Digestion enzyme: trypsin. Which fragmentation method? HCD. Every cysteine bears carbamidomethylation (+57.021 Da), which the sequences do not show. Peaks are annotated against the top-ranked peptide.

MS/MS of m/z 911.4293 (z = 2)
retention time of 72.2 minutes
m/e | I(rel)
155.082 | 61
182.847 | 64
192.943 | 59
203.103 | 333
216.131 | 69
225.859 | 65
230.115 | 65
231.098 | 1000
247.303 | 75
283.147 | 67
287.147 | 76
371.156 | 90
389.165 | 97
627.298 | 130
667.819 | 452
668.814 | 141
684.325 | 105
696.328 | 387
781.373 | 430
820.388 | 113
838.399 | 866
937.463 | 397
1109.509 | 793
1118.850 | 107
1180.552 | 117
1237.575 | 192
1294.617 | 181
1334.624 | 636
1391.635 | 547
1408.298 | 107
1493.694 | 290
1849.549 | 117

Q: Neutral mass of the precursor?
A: Multiplying (m/z − 1.00728) by 2 gives a neutral mass of 1820.844 Da.

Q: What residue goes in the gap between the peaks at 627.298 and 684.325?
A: The gap is 57.027, which matches glycine (G), residue mass 57.021.

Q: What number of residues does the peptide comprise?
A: 19 residues.

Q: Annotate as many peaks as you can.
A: 627.298 [y(5)], 684.325 [y(6)], 781.373 [y(7)], 838.399 [y(8)], 937.463 [y(9)], 1109.509 [y(11)], 1180.552 [y(12)], 1237.575 [y(13)], 1334.624 [y(14)], 667.819 [y(14)^2+], 1391.635 [y(15)], 696.328 [y(15)^2+], 231.098 [b(2)], 820.388 [y(8)-H2O], 203.103 [a(2)], 155.082 [GP internal]

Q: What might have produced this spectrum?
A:
1. TEVTGPGAGDVGPGSYTEK, high

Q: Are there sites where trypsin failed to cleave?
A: No missed sites.

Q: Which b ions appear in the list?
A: b2.